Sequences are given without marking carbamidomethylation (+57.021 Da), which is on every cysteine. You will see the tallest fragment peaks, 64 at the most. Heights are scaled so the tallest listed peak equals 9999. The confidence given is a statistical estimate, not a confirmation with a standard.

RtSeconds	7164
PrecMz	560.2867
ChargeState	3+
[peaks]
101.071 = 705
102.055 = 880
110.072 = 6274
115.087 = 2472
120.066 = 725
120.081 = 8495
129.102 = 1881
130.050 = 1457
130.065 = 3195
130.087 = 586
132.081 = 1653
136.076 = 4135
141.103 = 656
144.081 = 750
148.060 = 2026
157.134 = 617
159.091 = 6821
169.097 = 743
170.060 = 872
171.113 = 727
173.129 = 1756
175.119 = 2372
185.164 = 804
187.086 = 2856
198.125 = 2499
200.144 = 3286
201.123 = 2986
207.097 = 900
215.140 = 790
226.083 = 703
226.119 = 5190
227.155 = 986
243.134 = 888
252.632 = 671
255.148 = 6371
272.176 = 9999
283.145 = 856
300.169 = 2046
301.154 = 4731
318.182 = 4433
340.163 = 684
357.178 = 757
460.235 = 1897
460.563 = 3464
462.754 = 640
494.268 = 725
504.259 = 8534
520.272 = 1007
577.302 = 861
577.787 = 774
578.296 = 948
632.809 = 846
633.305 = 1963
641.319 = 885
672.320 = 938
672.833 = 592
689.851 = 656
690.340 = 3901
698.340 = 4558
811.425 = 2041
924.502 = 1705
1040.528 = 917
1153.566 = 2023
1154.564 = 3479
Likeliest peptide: WLPQN(deam)DLLGHPMTR
Match probability: 90%
Runners-up: WLPQ(deam)NDLLGHPMTR 5%
Precursor mass error: +5.1 ppm
Intensity explained: 49%
Bonds covered: 9 of 13
Precursor neutral mass: 1677.838 Da
Labelled peaks, assuming the first:
175.119	y1 +R
504.259	y4 +PMT
252.632	y4²⁺
641.319	y5 +H
698.340	y6 +G
811.425	y7 +L
924.502	y8 +L
462.754	y8²⁺
520.272	y9²⁺ +D
1154.564	y10 +N(deam)
577.787	y10²⁺
690.340	y12²⁺ +PQ
460.563	y12³⁺
300.169	b2 +WL
632.809	y11-H2O²⁺
633.305	y11-NH3²⁺
272.176	a2
171.113	int. LG
198.125	int. PQ-CO
226.119	int. PQ
101.071	Q immonium
110.072	H immonium
159.091	W immonium

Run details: The biological source of the sample is Homo sapiens. Conditions of this sample: method: Q Exactive, LC-MS/MS. The proteins underwent trypsin digestion. MS2 fragmentation method: HCD.